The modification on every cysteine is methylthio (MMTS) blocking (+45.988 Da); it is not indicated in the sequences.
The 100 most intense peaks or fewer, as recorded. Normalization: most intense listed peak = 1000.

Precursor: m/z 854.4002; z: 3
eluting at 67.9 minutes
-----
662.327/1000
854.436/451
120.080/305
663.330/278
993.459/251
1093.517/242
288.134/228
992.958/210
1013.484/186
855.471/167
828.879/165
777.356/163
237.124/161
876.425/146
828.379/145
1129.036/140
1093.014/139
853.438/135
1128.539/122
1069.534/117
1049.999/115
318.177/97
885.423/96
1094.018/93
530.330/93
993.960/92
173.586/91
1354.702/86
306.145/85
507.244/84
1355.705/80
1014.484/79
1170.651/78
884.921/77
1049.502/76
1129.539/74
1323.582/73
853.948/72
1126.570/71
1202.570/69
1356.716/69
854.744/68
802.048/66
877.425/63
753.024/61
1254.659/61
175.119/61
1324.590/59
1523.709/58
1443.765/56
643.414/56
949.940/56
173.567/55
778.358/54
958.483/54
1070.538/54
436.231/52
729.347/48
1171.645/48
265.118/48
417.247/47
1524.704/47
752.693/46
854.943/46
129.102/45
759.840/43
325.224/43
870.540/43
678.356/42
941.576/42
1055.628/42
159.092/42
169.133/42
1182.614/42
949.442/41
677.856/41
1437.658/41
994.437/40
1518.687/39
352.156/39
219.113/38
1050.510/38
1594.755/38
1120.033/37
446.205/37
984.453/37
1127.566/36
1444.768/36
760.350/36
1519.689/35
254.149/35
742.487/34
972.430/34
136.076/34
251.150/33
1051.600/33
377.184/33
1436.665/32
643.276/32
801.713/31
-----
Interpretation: GTFASLSELHCDKLHVDPENFR (0.99)
PTMs: only the fixed ones
Formula: C111H169N31O35S2
Theoretical neutral mass: 2560.1839 Da
Precursor error: -2.0 ppm
Intensity explained: 62%
Backbone bonds with an ion: 17 of 21
Observed mass: 2560.179 Da
Residues the ladder does not order: G1-T2, C11-D12, P18-E19, N20-F21
What each peak is:
ion	m/z
Imm-F	120.080
y1	175.119
internal FA	219.113
internal LH	251.150
b3-H2O	288.134
b3	306.145
b4	377.184
y3	436.231
b5-H2O	446.205
y8++	507.244
y5	662.327
y5 isotope	663.330
y19+++	752.693
y19+++ isotope	753.024
y12++	759.840
y6	777.356
y6 isotope	778.358
y20+++	801.713
y20+++ isotope	802.048
y13++	828.379
y13++ isotope	828.879
y7	876.425
y7 isotope	877.425
y14++	884.921
y14++ isotope	885.423
y15++	949.442
y15++ isotope	949.940
y16-NH3++	984.453
y16++	992.958
y16++ isotope	993.459
y16++ 2nd isotope	993.960
y8	1013.484
y8 isotope	1014.484
y17++	1049.502
y17++ isotope	1049.999
y18++	1093.014
y18++ isotope	1093.517
y18++ 2nd isotope	1094.018
y19-NH3++	1120.033
y9	1126.570
y9 isotope	1127.566
y19++	1128.539
y19++ isotope	1129.036
y19++ 2nd isotope	1129.539
y10	1254.659
y12	1518.687
y12 isotope	1519.689
Probably co-isolated: TYSWDNAQVILVGNK (2+), giving b2 265.118, y3 318.177, y4 417.247, y5 530.330, y6 643.414, y7 742.487, y8 870.540, y9 941.576, y10 1055.628, y11 1170.651, y13 1443.765

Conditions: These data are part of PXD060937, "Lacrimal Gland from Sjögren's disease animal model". Organism(s): Mus musculus. Experimental condition: material: lacrimal gland; strain: BALB/c; health: healthy control; time: 38 weeks of age; extract: urea lysate, S-Trap tryptic digest. Peptides were generated by digestion with trypsin. Fragmentation was carried out by HCD, with Orbitrap Fusion ETD as the instrument.